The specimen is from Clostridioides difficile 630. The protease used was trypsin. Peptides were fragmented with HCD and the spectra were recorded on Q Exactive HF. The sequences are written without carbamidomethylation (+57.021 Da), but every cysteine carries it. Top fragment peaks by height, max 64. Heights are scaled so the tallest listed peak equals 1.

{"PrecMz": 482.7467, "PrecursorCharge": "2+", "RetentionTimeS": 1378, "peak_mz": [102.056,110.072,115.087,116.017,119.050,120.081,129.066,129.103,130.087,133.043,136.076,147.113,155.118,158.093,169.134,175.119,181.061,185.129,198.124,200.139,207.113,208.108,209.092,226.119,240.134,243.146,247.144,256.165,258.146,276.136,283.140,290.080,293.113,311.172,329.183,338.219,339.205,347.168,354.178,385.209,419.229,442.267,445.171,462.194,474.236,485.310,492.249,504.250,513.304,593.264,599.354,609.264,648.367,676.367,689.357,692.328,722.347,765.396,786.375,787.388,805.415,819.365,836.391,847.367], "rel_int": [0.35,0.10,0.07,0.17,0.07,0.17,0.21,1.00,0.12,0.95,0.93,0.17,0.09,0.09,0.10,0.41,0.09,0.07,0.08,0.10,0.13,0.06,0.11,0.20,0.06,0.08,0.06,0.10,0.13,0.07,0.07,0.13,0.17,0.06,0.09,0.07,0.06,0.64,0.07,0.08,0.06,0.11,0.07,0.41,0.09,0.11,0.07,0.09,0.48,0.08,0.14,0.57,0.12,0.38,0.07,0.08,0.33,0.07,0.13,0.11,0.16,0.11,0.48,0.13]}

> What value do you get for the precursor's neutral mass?
Computed: 963.479 Da. Method: (m/z − 1.00728) × 2.

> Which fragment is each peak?
175.12: y1+ +R, 347.17: y3+ +GD, 462.19: y4+ +N[Deamidated], 609.26: y5+ +F, 722.35: y6+ +I, 836.39: y7+ +N, 243.15: b2+ +KN, 158.09: y1-NH3+, 445.17: y4-NH3+, 819.37: y7-NH3+, 226.12: b2-NH3+, 338.22: b3-H2O+, 339.21: b3-NH3+, 474.24: prec-NH3++, 120.08: immonium F

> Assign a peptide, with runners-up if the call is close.
- KNIFN[Deamidated]GDR, probability 99%

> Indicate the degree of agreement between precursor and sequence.
The calculated m/z equals 482.7460; accordingly, the error equals +1.5 ppm.

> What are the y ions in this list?
y1, y3, y4, y5, y6 and y7.

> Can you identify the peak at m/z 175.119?
For m/z 175.119, the assignment is y1+: the last residue (R), charge 1+.

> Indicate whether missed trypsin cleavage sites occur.
Yes, 1: after K1.